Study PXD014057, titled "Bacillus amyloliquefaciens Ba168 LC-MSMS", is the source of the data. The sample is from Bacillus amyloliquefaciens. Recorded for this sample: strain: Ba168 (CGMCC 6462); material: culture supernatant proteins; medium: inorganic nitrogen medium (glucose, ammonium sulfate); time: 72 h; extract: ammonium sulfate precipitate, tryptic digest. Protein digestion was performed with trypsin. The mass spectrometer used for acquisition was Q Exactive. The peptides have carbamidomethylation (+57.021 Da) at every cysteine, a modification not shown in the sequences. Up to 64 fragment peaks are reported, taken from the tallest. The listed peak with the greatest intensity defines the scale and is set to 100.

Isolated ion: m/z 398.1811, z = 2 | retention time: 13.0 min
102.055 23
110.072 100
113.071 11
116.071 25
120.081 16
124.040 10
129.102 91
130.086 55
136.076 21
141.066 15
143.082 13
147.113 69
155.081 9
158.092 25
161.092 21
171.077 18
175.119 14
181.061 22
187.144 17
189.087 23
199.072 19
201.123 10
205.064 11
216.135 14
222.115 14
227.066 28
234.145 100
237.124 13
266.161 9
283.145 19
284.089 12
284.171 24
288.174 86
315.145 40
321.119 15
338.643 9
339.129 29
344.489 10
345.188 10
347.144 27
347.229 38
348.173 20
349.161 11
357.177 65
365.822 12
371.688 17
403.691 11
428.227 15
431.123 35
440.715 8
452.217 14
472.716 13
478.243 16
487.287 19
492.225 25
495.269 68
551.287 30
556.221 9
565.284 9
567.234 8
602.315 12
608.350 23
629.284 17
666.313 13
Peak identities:
147.113 y1 +K
234.145 y2 +S
347.229 y3 +I
551.287 y5 +GM[Oxidation]
666.313 y6 +D
129.102 y1-H2O
130.086 y1-NH3
216.135 y2-H2O
487.287 y5-CH4SO
602.315 y6-CH4SO
227.066 b2-H2O
284.089 b3-H2O
431.123 b4-H2O
102.055 a1
Assignment: EDGM[Oxidation]ISK (0.95)
Modifications: oxidation on M4
Calculated monoisotopic mass: 794.3480 Da
Explained intensity: 34%